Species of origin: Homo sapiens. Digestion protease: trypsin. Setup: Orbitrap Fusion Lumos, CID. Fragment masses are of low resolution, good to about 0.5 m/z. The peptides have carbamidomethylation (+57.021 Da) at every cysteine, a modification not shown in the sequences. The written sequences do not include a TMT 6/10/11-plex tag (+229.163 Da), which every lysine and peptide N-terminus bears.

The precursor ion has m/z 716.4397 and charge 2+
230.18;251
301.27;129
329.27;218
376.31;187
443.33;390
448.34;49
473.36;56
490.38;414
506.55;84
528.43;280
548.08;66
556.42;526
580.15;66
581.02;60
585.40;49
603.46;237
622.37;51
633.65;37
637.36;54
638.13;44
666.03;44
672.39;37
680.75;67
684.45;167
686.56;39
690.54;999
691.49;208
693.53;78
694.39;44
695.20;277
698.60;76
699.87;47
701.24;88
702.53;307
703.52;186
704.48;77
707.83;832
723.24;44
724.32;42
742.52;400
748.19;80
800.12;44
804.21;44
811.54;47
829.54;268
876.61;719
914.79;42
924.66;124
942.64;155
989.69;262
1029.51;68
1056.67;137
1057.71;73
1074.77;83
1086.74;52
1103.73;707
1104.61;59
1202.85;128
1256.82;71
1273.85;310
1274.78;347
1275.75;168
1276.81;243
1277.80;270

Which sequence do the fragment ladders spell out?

The precursor at m/z 716.4397, charge 2+, has a neutral mass of 1430.865 Da.

Stepping through the y ions from the C-terminus, beginning from water plus a proton (19.018):
y1 376.31: +357.29 = K(+229.16)
y2 490.38: +114.07 = N
y3 603.46: +113.08 = L/I
y4 690.54: +87.08 = S
y5 876.61: +186.07 = W
y6 989.69: +113.08 = L/I
y7 1103.73: +114.04 = N
Whole peptide (MH+) minus the last y ion: 328.14 = V with the terminal +229.16

b ions in order from the N-terminus, measured from a proton (1.007):
b1 329.27: +328.26 = V with the terminal +229.16
b2 443.33: +114.06 = N
b3 556.42: +113.09 = L/I
b4 742.52: +186.10 = W
b5 829.54: +87.02 = S
b6 942.64: +113.10 = L/I
b7 1056.67: +114.03 = N
Going from the last b ion to the whole peptide (MH+ minus water): 357.19 = K(+229.16)

VNLWSINK matches; calculated mass 1430.865 Da. The ladders do not distinguish L from I.

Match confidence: secure
Peak identities:
a1	301.27
b1	329.27
y1	376.31
b2	443.33
y2-NH3	473.36
y2	490.38
a3	528.43
b3	556.42
y3-H2O	585.40
y3	603.46
y4-H2O	672.39
y4	690.54
y4 iso1	691.49
precursor-H2O^2+	707.83
b4	742.52
b5-H2O	811.54
b5	829.54
y5	876.61
b6-H2O	924.66
b6	942.64
y6	989.69
b7	1056.67
b7 iso1	1057.71
y7-NH3	1086.74
y7	1103.73
y7 iso1	1104.61